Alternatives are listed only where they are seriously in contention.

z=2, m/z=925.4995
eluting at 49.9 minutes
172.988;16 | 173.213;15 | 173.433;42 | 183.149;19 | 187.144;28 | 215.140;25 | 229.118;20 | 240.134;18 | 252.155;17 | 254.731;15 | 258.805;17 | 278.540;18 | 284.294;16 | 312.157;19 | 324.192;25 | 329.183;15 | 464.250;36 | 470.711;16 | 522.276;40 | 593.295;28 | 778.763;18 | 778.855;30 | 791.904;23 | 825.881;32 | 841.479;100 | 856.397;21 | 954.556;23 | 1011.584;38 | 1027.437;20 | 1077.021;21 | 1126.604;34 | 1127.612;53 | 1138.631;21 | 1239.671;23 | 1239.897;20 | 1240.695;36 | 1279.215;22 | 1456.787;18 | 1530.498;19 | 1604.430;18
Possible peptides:
1. [Gln->pyro-Glu]-QIVGTELDGLPLEEVVR - high
Modified residues: cyclisation to pyroglutamate on the N-terminus
Precursor mass error: +0.6 ppm
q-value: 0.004
Ions assigned: 324.192 -> b(3), 464.250 -> b(5)-H2O, 593.295 -> b(6)-H2O, 841.479 -> y(7), 954.556 -> y(8), 1011.584 -> y(9), 1126.604 -> y(10), 1239.671 -> y(11)

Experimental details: enzyme=trypsin. Setup: Orbitrap Fusion, HCD.